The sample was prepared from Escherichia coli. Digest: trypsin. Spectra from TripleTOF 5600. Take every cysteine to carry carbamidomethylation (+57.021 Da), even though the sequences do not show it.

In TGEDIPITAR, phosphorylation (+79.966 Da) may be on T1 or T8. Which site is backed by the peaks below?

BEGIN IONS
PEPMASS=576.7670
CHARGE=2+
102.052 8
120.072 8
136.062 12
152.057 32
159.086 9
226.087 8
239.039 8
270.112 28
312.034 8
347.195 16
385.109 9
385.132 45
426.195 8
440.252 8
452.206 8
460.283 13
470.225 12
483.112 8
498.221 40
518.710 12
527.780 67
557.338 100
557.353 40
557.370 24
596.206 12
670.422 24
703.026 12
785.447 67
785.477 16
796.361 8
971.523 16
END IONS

Looking at y5 at 557.338, y6 at 670.422 and y7 at 785.447, the match is with T1, not with T8. Result: site T1, T(ph)GEDIPITAR.

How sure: 99%
Peak assignments:
b2: 239.039
b3-H3PO4: 270.112
b4-H3PO4: 385.132
y4: 460.283
b4: 483.112
b5-H3PO4: 498.221
parent-H3PO4²⁺: 527.780
y5: 557.338
b5: 596.206
y6: 670.422
y7: 785.447
y9: 971.523